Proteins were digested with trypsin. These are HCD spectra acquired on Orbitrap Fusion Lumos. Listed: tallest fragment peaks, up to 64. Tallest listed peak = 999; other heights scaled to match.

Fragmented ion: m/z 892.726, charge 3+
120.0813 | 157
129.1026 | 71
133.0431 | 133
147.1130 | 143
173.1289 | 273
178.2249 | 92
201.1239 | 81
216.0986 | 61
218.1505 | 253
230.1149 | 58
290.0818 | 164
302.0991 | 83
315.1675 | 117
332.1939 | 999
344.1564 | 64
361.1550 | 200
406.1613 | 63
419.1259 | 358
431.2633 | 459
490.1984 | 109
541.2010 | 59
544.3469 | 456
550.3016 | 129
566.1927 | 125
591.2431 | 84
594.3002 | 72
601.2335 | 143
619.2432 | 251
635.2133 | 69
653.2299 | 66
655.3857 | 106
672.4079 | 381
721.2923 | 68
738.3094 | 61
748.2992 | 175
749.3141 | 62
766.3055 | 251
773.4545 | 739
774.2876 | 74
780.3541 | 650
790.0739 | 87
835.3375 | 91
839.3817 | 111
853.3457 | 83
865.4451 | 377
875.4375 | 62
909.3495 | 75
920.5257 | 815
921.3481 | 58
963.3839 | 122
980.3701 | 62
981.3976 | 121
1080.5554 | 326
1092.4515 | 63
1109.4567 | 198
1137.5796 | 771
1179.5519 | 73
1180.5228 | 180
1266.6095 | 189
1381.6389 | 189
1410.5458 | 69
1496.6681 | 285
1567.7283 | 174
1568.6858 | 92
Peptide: SIC(cam)EEFSQQADDEGC(cam)FTQLVNAK
Est. probability: 0.99
Mods: carbamidomethylation on C3 and carbamidomethylation on C15 | Cleavages seen: 21 of 22 | Neutral mass: 2675.156 Da
What each peak is:
120.0813 immonium F
129.1026 y1-H2O
133.0431 immonium C(cam)
147.1130 y1
173.1289 a2
201.1239 b2
216.0986 int(SQ)
218.1505 y2
230.1149 int(TQ)
290.0818 int(C(cam)E)
302.0991 int(ADD)
315.1675 y3-NH3
332.1939 y3
344.1564 int(SQQ)
361.1550 b3
406.1613 int(EEF)
419.1259 int(C(cam)EE)
431.2633 y4
490.1984 b4
544.3469 y5
566.1927 int(C(cam)EEF)
591.2431 a5
601.2335 b5-H2O
619.2432 b5
655.3857 y6-NH3
672.4079 y6
738.3094 a6
748.2992 b6-H2O
766.3055 b6
773.4545 y7
835.3375 b7-H2O
839.3817 y15-H2O++
853.3457 b7
920.5257 y8
963.3839 b8-H2O
981.3976 b8
1080.5554 y9
1092.4515 b9-NH3
1109.4567 b9
1137.5796 y10
1266.6095 y11
1381.6389 y12
1410.5458 b12
1496.6681 y13
1567.7283 y14